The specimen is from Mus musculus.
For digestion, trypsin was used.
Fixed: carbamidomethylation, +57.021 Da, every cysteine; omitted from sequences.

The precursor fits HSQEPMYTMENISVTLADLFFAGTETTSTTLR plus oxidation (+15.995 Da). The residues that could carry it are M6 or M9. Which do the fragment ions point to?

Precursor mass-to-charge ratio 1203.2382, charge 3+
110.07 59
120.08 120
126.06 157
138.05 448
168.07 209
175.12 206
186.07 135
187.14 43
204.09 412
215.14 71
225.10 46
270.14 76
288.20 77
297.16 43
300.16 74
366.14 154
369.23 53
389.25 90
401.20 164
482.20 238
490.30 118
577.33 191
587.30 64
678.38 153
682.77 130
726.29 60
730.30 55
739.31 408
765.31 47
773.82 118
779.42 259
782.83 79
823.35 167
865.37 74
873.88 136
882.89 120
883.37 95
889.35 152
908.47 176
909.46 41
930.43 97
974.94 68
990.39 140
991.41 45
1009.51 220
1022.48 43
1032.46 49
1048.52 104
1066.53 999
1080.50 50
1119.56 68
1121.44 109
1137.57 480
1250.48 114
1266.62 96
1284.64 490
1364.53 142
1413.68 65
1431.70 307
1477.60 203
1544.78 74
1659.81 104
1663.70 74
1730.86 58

The modification must be on M6, not on M9, to fit b6 at 726.29, b7 at 889.35 and b8 at 990.39. So it is M6: HSQEPM(+15.99)YTMENISVTLADLFFAGTETTSTTLR.

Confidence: 99%
Peak labels:
  175.12 y1
  288.20 y2
  389.25 y3
  490.30 y4
  577.33 y5
  678.38 y6
  779.42 y7
  908.47 y8
  1009.51 y9
  1066.53 y10
  1137.57 y11
  1284.64 y12
  1431.70 y13
  1544.78 y14
  1659.81 y15
  1730.86 y16
  225.10 b2
  482.20 b4
  726.29 b6
  889.35 b7
  990.39 b8
  1121.44 b9
  1250.48 b10
  1364.53 b11
  682.77 b11(2+)
  1477.60 b12
  739.31 b12(2+)
  782.83 b13(2+)
  1663.70 b14
  882.89 b15(2+)
  974.94 b17(2+)
  1032.46 b18(2+)
  1048.52 y10-H2O
  1119.56 y11-H2O
  1266.62 y12-H2O
  730.30 b12-H2O(2+)
  773.82 b13-H2O(2+)
  823.35 b14-H2O(2+)
  873.88 b15-H2O(2+)
  930.43 b16-H2O(2+)
  1080.50 b19-NH3(2+)
  187.14 TL-CO internal
  215.14 TL internal
  300.16 LAD internal
  401.20 TLAD internal
  110.07 H immonium
  120.08 F immonium